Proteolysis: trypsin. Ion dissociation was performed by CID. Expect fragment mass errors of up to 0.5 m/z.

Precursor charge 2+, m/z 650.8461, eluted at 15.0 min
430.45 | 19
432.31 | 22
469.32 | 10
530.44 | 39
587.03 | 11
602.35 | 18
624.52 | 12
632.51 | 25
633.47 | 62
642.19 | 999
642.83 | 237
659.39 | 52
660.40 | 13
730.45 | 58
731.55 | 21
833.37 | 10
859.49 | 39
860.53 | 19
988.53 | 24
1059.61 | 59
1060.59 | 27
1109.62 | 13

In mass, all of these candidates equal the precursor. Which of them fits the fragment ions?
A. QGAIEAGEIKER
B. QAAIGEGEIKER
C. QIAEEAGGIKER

C, i.e. QIAEEAGGIKER. Count the b and y ions that match: 3 for A, 5 for B and 11 for C.

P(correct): 99%
Ions assigned: y3 = 432.31 | y5 = 602.35 | y6 = 659.39 | y7 = 730.45 | y8 = 859.49 | y9 = 988.53 | y10 = 1059.61 | y10(2+) = 530.44 | prec-H2O(2+) = 642.19 | prec-NH3(2+) = 642.83 | y6 M+1 = 660.40 | y7 M+1 = 731.55 | y8 M+1 = 860.53 | y10 M+1 = 1060.59